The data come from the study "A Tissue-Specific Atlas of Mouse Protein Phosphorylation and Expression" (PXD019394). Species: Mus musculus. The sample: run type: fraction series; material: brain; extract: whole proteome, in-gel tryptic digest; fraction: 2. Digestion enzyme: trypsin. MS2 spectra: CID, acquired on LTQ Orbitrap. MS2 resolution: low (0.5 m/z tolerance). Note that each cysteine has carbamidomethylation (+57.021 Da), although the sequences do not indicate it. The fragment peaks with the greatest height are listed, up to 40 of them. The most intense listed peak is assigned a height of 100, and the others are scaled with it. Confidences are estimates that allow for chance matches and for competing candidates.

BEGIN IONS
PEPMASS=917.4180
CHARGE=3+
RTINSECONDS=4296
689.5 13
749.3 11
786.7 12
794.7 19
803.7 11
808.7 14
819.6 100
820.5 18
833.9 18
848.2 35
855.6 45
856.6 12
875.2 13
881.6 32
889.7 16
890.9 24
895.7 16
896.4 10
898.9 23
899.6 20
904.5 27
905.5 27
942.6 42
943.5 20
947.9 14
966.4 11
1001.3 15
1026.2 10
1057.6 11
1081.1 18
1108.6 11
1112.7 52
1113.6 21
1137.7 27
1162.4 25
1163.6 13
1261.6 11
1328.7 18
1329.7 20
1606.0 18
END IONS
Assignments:
m/z 749.3: b7
m/z 794.7: y14 2+
m/z 819.6: b15 2+
m/z 848.2: b16 2+
m/z 855.6: y7
m/z 856.6: y7 M+1
m/z 895.7: b17-H2O 2+
m/z 904.5: b17 2+
m/z 942.6: y8
m/z 943.5: y8 M+1
m/z 947.9: b18 2+
m/z 966.4: b9
m/z 1001.3: y18 2+
m/z 1081.1: y19 2+
m/z 1112.7: y10
m/z 1113.6: y10 M+1
m/z 1137.7: y20 2+
m/z 1162.4: b11
Proposed peptide: AM[Oxidation]SAVLCCGPVFDNVGLSPDGYLYK picked at isotope +1 (uncertain); or AM[Oxidation]SAVLCCGPVFDN[Deamidated]VGLSPDGYLYK (outside chance)
The 1 Da shift has two readings: isotope or deamidation.
Protein match: Protein furry homolog (Fry, E9Q8I9)